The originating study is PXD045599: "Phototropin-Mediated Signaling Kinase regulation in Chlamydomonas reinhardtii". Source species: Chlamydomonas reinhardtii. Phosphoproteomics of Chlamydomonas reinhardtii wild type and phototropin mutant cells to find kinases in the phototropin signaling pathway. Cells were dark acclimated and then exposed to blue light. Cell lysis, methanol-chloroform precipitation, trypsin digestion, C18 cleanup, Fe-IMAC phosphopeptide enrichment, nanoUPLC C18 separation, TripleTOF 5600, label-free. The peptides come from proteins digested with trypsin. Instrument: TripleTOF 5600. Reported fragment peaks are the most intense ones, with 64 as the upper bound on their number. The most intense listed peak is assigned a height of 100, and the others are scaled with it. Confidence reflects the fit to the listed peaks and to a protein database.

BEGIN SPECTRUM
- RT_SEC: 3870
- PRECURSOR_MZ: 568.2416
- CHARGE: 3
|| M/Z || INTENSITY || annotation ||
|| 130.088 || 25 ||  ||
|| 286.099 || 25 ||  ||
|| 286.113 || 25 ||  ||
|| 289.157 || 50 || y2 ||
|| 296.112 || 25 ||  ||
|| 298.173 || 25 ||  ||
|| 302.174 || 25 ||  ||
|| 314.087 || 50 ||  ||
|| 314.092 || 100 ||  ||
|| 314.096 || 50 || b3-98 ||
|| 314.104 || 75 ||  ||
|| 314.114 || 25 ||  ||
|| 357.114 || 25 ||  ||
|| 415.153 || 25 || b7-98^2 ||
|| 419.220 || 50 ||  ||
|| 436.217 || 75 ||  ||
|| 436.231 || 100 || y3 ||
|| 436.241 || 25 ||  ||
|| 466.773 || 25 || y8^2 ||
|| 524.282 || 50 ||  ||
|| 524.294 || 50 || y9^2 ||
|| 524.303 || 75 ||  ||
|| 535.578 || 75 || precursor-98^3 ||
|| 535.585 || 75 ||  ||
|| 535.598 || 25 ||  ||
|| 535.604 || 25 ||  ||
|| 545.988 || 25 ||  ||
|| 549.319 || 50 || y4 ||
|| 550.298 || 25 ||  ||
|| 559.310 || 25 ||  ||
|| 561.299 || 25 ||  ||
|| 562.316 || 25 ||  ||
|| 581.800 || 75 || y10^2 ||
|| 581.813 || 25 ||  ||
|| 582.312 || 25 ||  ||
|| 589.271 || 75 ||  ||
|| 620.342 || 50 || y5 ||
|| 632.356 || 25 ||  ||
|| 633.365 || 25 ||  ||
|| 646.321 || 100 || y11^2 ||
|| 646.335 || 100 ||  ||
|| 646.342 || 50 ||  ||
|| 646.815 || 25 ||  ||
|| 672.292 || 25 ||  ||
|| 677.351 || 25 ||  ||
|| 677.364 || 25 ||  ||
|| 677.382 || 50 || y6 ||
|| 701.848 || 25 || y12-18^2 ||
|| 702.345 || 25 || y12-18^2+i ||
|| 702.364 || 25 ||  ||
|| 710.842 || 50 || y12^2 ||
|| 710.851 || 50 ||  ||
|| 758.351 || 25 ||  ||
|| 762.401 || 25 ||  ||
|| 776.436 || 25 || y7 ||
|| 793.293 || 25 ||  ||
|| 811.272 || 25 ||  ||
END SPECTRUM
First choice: S[Phospho]DEEDDRVGALFNR
Reliability: 0.99
Modifications: phosphorylation on S1 | Precursor error: +2.0 ppm | Cleavages seen: 11 of 13 | Protein match: UBX domain-containing protein (CHLRE_01g034451v5, A0A2K3E6Y7) | Position in protein: 44-57 | Precursor neutral mass: 1701.703 Da | Specificity: one end was not made by the enzyme | Residues whose order the peaks leave open: S1-D2, N13-R14